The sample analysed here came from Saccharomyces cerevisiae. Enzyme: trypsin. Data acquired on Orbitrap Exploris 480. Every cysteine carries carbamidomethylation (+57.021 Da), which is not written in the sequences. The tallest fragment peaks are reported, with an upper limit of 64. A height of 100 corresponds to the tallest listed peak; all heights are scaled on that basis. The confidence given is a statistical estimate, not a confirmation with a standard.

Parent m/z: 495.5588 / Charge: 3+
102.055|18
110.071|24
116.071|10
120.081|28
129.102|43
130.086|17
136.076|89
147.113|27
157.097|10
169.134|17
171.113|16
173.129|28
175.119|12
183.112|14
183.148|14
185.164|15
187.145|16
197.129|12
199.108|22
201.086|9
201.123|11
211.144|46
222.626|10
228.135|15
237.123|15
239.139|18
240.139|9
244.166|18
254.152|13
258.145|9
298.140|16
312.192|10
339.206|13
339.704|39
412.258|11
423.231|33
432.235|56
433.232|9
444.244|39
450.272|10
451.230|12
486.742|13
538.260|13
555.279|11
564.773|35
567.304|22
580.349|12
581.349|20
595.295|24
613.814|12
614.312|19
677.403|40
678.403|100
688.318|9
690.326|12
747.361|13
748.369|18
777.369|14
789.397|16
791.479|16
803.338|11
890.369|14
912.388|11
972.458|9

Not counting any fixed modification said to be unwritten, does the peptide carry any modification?
No, nothing to report.

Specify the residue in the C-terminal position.
Lysine, symbol K.

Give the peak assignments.
y1 +K: 147.113
y4 +PAE: 444.244
y4 2+: 222.626
y6 +DE: 688.318
y7 +D: 803.338
y8 +S: 890.369
b3 +RFQ: 432.235
b4 +Y: 595.295
b7 +SDD: 912.388
y1-H2O: 129.102
y1-NH3: 130.086
y2-H2O: 258.145
y5-H2O: 555.279
a4: 567.304
int. EPA: 298.140
immonium E: 102.055
immonium F: 120.081
immonium Y: 136.076

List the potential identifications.
RFQYSDDEPAEK - 99%

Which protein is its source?
Nucleoporin POM152 (POM152, P39685), residues 41 to 52.

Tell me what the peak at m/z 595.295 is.
For m/z 595.295, the assignment is b4: the first 4 residues (RFQY), charge 1+.

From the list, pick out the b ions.
b3, b4 and b7.